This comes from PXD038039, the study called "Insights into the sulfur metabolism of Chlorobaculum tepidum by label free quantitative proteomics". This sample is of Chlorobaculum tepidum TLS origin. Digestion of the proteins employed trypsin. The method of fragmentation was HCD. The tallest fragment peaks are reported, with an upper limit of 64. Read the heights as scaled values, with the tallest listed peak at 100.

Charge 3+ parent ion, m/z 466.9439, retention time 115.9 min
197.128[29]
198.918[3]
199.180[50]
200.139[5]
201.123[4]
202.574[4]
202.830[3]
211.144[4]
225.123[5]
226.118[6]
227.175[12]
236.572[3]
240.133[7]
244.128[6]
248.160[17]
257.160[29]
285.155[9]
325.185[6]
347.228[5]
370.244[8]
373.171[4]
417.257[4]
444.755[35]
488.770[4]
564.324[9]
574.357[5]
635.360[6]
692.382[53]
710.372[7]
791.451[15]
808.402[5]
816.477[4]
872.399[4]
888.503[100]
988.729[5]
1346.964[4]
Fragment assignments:
- y4, 417.257
- y5, 564.324
- y6, 635.360
- y7, 692.382
- y8, 791.451
- y9, 888.503
- y9++, 444.755
- b2, 227.175
- a2, 199.180
- internal PV, 197.128
- internal LP, 211.144
- internal IGGG, 285.155
- internal GGLP, 325.185
Best match: IIGGGLPVGAFGGKR (almost certain)
PTMs: none
Elemental formula: C64H107N19O16
Monoisotopic mass: 1397.8143 Da
Error: -3.2 ppm
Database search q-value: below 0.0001
Species: Chlorobaculum tepidum
Measured neutral mass: 1397.810 Da